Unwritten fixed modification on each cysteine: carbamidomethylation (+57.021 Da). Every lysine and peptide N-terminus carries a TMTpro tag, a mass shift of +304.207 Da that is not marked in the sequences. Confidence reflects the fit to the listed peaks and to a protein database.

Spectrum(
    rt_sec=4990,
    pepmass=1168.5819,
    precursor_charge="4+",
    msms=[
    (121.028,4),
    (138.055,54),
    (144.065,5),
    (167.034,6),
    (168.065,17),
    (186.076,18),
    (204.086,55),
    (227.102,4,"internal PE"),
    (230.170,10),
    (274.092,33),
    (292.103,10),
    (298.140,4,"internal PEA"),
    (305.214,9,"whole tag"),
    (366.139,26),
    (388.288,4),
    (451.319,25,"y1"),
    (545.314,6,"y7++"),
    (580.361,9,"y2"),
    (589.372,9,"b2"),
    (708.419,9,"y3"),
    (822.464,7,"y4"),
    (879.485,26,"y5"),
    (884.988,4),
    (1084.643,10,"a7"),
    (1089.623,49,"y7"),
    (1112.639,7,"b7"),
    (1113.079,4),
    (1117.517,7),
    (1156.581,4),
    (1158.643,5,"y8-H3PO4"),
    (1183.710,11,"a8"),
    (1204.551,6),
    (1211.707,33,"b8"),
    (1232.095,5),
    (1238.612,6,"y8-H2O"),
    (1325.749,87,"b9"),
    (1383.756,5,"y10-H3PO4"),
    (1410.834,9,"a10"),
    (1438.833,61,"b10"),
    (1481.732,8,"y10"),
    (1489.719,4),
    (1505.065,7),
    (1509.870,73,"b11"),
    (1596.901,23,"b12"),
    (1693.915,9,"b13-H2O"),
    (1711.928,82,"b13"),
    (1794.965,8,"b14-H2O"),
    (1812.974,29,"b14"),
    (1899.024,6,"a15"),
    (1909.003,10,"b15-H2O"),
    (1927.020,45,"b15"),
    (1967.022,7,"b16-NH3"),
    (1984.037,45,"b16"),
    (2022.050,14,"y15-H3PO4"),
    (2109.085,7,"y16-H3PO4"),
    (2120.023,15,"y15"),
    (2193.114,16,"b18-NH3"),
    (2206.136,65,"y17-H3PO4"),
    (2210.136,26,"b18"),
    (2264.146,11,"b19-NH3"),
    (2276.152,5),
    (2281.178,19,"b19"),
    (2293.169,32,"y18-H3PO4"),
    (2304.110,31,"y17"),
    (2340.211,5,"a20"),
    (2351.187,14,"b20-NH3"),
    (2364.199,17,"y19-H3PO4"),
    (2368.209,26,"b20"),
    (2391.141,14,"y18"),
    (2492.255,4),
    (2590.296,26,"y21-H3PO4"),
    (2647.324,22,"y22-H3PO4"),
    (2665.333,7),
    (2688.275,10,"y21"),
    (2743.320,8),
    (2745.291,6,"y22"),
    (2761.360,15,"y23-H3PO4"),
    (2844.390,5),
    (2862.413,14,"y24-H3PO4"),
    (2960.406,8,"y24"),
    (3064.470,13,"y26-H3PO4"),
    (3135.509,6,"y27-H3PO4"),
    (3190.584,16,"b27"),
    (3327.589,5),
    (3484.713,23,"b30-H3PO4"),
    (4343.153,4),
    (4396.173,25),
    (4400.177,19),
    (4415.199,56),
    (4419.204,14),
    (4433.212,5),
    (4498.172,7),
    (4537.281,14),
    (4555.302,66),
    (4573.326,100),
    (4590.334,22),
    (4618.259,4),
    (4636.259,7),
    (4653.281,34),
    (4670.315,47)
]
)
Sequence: QRPPESLVNLASDTNGPEASPSPCRPQPQS(ph)PLGNQEK
Est. probability: 0.99
PTMs: phosphorylation on S30
Monoisotopic mass: 4670.3045 Da
Intensity explained: 62%
Bonds covered: 22 of 36
Order taken from the database: Q1-R2, P3-L7, P17-E18, P21-S22, P23-Q27, P28-S30, P31-L32

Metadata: The material is from Rattus norvegicus. Recorded for this sample: material: hippocampus; time: young adult (8 weeks old at start); extract: phosphopeptide enrichment; tmt mix: ethanol gavage and water gavage rats; fraction: 3. Proteolysis was carried out with trypsin. These spectra were measured on Q Exactive HF.